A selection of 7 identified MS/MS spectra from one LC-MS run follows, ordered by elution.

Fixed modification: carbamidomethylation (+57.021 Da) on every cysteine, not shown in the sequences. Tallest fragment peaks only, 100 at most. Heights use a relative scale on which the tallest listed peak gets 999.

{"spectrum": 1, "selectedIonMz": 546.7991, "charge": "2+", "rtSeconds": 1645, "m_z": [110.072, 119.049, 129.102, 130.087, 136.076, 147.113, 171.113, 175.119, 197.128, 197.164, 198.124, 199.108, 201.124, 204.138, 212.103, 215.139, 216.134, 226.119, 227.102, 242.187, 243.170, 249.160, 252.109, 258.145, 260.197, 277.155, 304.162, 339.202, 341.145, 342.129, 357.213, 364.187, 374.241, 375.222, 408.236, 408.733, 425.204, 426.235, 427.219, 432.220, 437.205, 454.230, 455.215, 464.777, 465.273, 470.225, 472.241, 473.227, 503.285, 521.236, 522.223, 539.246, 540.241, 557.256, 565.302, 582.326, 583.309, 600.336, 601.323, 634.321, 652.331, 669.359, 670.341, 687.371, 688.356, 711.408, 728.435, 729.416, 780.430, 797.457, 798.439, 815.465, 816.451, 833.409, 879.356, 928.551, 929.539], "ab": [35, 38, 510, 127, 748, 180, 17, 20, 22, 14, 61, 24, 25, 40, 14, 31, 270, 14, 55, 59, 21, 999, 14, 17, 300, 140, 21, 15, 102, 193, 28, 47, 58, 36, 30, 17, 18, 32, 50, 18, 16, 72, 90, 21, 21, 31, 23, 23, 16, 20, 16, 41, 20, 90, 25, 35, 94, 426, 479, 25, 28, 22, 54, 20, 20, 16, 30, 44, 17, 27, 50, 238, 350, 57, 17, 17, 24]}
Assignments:
129.102	y1-H2O
130.087	y1-NH3
136.076	imm. Y
147.113	y1
198.124	int SK-H2O
199.108	int PE-CO
201.124	int IS
216.134	int SK
227.102	int PE
242.187	y2-H2O
243.170	y2-NH3
249.160	a2
260.197	y2
277.155	b2
342.129	int PEN(+0.98)
357.213	y3-H2O
364.187	b3
375.222	y3
408.733	y7^2
455.215	int PEN(+0.98)L
465.273	y8^2
470.225	int KPEN(+0.98)
583.309	y5-H2O
601.323	y5
711.408	y6-H2O
729.416	y6
798.439	y7-H2O
816.451	y7
833.409	b7
929.539	y8
Match: YISKPEN(+0.98)LK
Posterior probability: 0.98
Theoretical neutral mass: 1091.5863 Da
Explained intensity: 72%
Cleavages seen: 7 of 8
Measured neutral mass: 1091.584 Da
Stretches of unproven order: P5-E6

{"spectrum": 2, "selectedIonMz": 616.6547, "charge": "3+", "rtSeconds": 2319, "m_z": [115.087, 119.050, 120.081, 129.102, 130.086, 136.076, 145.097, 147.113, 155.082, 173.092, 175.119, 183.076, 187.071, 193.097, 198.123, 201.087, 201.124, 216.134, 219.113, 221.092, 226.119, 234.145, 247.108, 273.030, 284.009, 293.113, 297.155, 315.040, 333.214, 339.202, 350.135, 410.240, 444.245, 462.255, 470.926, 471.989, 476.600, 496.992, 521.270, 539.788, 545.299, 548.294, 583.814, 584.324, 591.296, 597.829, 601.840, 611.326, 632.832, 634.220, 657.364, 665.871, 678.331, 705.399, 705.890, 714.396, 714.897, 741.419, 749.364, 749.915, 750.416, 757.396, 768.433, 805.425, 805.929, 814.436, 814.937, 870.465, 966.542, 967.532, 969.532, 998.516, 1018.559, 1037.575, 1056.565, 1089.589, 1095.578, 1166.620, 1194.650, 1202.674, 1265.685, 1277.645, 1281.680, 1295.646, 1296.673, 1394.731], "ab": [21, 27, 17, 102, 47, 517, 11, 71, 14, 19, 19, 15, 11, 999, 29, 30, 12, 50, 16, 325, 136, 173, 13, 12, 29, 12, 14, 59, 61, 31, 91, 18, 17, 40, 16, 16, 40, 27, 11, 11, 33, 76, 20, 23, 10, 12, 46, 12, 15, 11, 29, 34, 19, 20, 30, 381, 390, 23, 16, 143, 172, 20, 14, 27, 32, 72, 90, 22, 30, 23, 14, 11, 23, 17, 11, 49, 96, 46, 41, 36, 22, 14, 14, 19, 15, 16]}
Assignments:
136.076	imm. Y
173.092	int EA-CO
175.119	y1
183.076	int EA-H2O
193.097	a2
198.123	int PQ-CO
201.087	int EA
221.092	b2
226.119	int PQ
293.113	int YE
297.155	int APQ
339.202	int PQI
350.135	b3
545.299	y9^2
601.840	y10^2
657.364	y11-NH3^2
665.871	y11^2
705.890	y12-NH3^2
714.396	y12^2
714.897	y12^2 13C
749.364	y6
749.915	y13^2
750.416	y13^2 13C
805.425	y14-H2O^2
805.929	y14-NH3^2
814.436	y14^2
814.937	y14^2 13C
1018.559	y8
1089.589	y9
1202.674	y10
Match: GYEAPQIALRCGIMLR
Posterior probability: 0.90
Theoretical neutral mass: 1846.9546 Da
Explained intensity: 70%
Cleavages seen: 9 of 15
Measured neutral mass: 1846.942 Da
Stretches of unproven order: G1-Y2, L9-R10, C11-L15

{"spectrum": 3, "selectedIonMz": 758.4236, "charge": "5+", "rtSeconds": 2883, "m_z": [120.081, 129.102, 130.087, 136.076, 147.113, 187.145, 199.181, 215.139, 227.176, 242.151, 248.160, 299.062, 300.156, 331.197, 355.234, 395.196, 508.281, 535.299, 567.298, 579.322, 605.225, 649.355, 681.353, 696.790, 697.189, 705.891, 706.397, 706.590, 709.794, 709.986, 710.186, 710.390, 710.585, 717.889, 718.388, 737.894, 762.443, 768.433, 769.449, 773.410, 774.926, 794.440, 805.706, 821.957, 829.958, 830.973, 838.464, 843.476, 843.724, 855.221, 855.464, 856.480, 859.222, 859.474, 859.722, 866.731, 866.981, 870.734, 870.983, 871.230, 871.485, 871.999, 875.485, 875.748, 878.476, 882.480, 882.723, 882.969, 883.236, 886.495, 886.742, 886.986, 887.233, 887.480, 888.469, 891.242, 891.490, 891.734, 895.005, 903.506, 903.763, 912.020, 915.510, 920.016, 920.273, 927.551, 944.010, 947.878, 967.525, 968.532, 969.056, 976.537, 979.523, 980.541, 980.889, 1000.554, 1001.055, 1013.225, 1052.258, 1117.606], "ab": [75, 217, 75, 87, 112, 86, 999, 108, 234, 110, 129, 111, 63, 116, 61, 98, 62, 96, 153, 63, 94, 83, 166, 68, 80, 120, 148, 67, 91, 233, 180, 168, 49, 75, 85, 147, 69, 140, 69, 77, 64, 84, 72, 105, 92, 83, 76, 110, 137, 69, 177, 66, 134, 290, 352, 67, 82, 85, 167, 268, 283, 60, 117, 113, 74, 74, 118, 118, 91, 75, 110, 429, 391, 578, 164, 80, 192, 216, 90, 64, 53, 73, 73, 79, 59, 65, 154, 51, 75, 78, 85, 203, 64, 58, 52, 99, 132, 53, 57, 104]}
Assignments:
120.081	imm. F
129.102	y1-H2O
130.087	y1-NH3
136.076	imm. Y
147.113	y1
199.181	a2
227.176	b2
248.160	y2
300.156	int LGE
331.197	y3-CH4SO
355.234	b3
395.196	y3
508.281	y4
535.299	y9-CH4SO^2
567.298	y9^2
579.322	y5
649.355	y11-CH4SO^2
681.353	y11^2
737.894	y12^2
762.443	y13-CH4SO^2
794.440	y13^2
821.957	b14-H2O^2
871.485	y22^3
878.476	y15-H2O^2
886.495	b15-NH3^2
887.480	y15^2
895.005	b15^2
944.010	y16^2
947.878	y24^3
980.889	y25^3
1000.554	y17^2
1001.055	y17^2 13C
Match: LLQSENYVTKRQSLKLLGELILDRHNFAIM(+15.99)TK
Posterior probability: 0.99
Theoretical neutral mass: 3787.0819 Da
Explained intensity: 38%
Cleavages seen: 17 of 31
Measured neutral mass: 3787.082 Da
Stretches of unproven order: S4-Y7, T9-K10, R11-K15, G18-E19, L22-D23, R24-F27

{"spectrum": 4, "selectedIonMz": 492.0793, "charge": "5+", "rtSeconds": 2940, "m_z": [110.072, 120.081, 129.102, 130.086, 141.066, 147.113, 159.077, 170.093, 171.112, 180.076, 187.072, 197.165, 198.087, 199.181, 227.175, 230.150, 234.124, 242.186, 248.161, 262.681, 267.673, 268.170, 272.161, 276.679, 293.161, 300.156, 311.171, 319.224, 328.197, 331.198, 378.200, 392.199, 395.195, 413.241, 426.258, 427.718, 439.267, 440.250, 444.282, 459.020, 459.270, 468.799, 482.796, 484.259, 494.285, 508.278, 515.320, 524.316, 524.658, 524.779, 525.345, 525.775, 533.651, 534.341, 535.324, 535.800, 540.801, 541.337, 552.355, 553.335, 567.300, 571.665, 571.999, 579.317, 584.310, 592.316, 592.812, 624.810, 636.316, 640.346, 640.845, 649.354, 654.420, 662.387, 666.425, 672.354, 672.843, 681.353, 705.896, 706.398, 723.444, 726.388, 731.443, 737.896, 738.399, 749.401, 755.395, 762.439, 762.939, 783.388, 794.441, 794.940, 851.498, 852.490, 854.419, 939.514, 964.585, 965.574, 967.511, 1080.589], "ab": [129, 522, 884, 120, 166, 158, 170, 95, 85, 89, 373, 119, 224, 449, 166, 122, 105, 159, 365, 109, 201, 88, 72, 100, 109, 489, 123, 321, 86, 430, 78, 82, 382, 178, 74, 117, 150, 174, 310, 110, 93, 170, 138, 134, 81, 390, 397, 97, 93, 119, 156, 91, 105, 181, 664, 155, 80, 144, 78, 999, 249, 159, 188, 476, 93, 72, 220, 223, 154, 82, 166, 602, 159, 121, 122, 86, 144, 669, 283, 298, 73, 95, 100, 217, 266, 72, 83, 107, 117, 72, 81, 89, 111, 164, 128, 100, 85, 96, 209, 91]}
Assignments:
110.072	imm. H
120.081	imm. F
129.102	y1-H2O
130.086	y1-NH3
147.113	y1
198.087	b2-H2O
230.150	y2-H2O
248.161	y2
276.679	b5-H2O^2
300.156	int LGE
311.171	b3-H2O
331.198	y3-CH4SO
395.195	y3
413.241	int LLGE
426.258	b8-H2O^2
439.267	b4-H2O
440.250	b4-NH3
444.282	y4-CH4SO
482.796	b9-H2O^2
508.278	y4
515.320	y5-CH4SO
552.355	b5-H2O
553.335	b5-NH3
567.300	y9^2
579.317	y5
592.812	y10-CH4SO^2
624.810	y10^2
649.354	y11-CH4SO^2
662.387	b12^2
666.425	b6-NH3
672.354	y11-H2O^2
672.843	y11-NH3^2
681.353	y11^2
705.896	y12-CH4SO^2
706.398	y12-CH4SO^2 13C
723.444	b7-NH3
726.388	y6
731.443	b13-H2O^2
737.896	y12^2
738.399	y12^2 13C
762.439	y13-CH4SO^2
762.939	y13-CH4SO^2 13C
794.441	y13^2
794.940	y13^2 13C
851.498	b8-H2O
852.490	b8-NH3
964.585	b9-H2O
965.574	b9-NH3
Match: QSLKLLGELILDRHNFAIM(+15.99)TK
Posterior probability: 0.99
Theoretical neutral mass: 2455.3621 Da
Explained intensity: 61%
Cleavages seen: 11 of 20
Measured neutral mass: 2455.360 Da
Stretches of unproven order: Q1-E8, R13-N15

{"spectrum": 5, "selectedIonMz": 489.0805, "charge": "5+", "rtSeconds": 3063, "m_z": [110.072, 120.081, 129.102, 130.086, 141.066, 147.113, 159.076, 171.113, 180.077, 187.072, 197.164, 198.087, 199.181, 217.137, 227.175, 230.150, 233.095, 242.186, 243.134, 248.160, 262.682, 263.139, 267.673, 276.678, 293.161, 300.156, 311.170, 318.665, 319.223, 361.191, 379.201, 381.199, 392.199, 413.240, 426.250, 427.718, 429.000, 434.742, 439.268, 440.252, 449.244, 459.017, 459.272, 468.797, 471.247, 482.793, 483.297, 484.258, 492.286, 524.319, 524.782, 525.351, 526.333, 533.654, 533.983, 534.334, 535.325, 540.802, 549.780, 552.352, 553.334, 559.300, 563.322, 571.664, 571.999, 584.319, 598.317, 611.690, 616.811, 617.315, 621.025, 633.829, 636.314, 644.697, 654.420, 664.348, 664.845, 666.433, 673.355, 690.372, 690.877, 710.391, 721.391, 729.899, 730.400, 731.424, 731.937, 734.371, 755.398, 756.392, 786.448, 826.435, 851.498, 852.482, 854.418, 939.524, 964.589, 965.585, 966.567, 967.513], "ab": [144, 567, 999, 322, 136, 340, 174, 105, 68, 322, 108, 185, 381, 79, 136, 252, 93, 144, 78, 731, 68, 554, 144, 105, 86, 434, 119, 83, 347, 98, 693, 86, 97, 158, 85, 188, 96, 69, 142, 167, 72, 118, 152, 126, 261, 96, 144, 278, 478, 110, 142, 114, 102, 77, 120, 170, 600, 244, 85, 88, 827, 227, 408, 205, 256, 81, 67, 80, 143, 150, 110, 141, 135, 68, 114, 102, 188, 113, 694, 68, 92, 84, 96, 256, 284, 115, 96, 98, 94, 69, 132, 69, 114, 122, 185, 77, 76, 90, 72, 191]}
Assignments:
110.072	imm. H
120.081	imm. F
129.102	y1-H2O
130.086	y1-NH3
147.113	y1
159.076	int GE-CO
171.113	int LG
187.072	int GE
198.087	b2-H2O
199.181	int LL-CO
227.175	int LL
230.150	y2-H2O
233.095	int MT
242.186	int LK
243.134	int EL
248.160	y2
276.678	b5-H2O^2
300.156	int LGE
311.170	b3-H2O
361.191	y3-H2O
379.201	y3
413.240	int LLGE
426.250	b8-H2O^2
439.268	b4-H2O
440.252	b4-NH3
449.244	y11^3
482.793	b9-H2O^2
483.297	b9-H2O^2 13C
492.286	y4
552.352	b5-H2O
553.334	b5-NH3
559.300	y9^2
563.322	y5
616.811	y10^2
617.315	y10^2 13C
664.348	y11-H2O^2
664.845	y11-NH3^2
673.355	y11^2
710.391	y6
721.391	y12-NH3^2
729.899	y12^2
730.400	y12^2 13C
731.937	b13-NH3^2
786.448	y13^2
851.498	b8-H2O
852.482	b8-NH3
964.589	b9-H2O
965.585	b9-H2O 13C
Match: QSLKLLGELILDRHNFAIMTK selected as M+1
Posterior probability: 0.90
Theoretical neutral mass: 2439.3672 Da
Explained intensity: 62%
Cleavages seen: 11 of 20
Measured neutral mass: 2440.366 Da (M+1 peak)
Stretches of unproven order: Q1-E8, R13-N15

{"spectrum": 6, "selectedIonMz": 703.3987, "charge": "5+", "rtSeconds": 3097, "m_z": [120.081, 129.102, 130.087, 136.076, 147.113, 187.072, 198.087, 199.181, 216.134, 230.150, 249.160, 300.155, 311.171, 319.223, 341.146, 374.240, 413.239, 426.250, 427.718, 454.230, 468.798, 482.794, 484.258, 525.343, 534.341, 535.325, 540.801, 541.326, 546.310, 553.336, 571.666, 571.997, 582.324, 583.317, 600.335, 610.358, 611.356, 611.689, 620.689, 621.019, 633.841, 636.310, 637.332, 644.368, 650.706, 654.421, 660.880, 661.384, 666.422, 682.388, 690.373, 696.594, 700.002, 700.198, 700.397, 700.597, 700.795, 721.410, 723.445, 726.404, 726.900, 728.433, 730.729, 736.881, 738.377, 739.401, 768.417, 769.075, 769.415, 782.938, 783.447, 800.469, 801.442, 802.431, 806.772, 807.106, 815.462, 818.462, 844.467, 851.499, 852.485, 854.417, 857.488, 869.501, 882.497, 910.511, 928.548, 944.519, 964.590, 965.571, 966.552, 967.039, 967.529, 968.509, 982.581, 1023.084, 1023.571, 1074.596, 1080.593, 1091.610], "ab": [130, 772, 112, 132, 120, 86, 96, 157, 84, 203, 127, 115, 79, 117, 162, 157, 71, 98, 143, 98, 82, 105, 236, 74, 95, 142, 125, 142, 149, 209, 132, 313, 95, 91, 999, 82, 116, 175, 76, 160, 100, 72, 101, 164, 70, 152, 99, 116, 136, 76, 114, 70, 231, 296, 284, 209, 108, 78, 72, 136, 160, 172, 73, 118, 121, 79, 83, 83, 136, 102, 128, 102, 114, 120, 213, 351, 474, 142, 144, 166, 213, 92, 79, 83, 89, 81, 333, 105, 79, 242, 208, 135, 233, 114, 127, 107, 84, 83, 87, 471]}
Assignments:
120.081	imm. F
129.102	y1-H2O
130.087	y1-NH3
136.076	imm. Y
147.113	y1
187.072	int GE
198.087	b2-H2O
216.134	int SK
230.150	int TK
300.155	int LGE
311.171	b3-H2O
341.146	int PEN
374.240	y3
413.239	int LLGE
426.250	b8-H2O^2
454.230	int PENL
482.794	b9-H2O^2
546.310	y9^2
553.336	b5-NH3
582.324	y5-H2O
600.335	y5
610.358	y10^2
660.880	y11^2
661.384	y11^2 13C
666.422	b6-NH3
700.002	p-NH3^5
700.198	p-NH3^5 13C
700.397	p-NH3^5 13C2
700.597	p-NH3^5 13C3
723.445	b7-NH3
726.404	y12^2
726.900	y12^2 13C
728.433	y6
730.729	y18^3
769.075	y19^3
769.415	y19^3 13C
782.938	y13^2
783.447	y13^2 13C
800.469	b14-NH3^2
806.772	y20^3
807.106	y20^3 13C
815.462	y7
818.462	y14^2
844.467	y21^3
851.499	b8-H2O
852.485	b8-NH3
857.488	b15-NH3^2
869.501	b8
928.548	y8
964.590	b9-H2O
965.571	b9-NH3
1023.084	b18-NH3^2
1074.596	y9-NH3
1091.610	y9
Match: QSLKLLGELILDRHNFAIMTKYISKPENLK
Posterior probability: 0.99
Theoretical neutral mass: 3511.9589 Da
Explained intensity: 64%
Cleavages seen: 17 of 29
Measured neutral mass: 3511.957 Da
Stretches of unproven order: Q1-E8, R13-F16, P26-E27, N28-L29

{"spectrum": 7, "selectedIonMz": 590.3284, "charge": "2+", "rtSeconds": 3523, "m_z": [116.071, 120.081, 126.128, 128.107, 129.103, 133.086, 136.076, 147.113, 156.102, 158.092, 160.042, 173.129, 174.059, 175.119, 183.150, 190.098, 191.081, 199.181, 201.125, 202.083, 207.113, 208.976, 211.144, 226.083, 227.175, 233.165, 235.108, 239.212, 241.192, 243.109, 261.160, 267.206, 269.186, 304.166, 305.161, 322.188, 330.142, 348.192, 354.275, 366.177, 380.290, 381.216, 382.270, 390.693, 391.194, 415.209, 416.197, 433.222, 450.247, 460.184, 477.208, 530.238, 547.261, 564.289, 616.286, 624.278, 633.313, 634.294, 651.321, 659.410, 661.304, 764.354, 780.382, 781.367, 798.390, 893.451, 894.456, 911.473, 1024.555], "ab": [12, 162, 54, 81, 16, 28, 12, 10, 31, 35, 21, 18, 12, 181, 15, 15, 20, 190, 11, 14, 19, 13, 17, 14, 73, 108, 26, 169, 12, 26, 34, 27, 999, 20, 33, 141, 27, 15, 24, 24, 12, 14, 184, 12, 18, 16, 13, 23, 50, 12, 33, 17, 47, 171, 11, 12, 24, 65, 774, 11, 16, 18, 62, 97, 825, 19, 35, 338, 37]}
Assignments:
120.081	imm. F
128.107	a1
156.102	b1
158.092	y1-NH3
175.119	y1
199.181	int IL-CO
202.083	int SN
207.113	int FS-CO
227.175	int IL
233.165	int LF-CO
235.108	int FS
241.192	a2
243.109	int NQ
261.160	int LF
269.186	b2
305.161	y2-NH3
322.188	y2
330.142	int SNQ
348.192	int LFS
354.275	a3
382.270	b3
390.693	y6-H2O^2
433.222	y3-NH3
450.247	y3
477.208	int FSNQ
547.261	y4-NH3
564.289	y4
633.313	y5-H2O
634.294	y5-NH3
651.321	y5
780.382	y6-H2O
781.367	y6-NH3
798.390	y6
911.473	y7
1024.555	y8
Match: (+42.01)-IILFSNQFR
Posterior probability: 0.99
Theoretical neutral mass: 1178.6448 Da
Explained intensity: 87%
Cleavages seen: 8 of 8
Measured neutral mass: 1178.642 Da
Stretches of unproven order: none

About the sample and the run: The sample was taken from Homo sapiens. Protease: trypsin. Fragmentation type: HCD.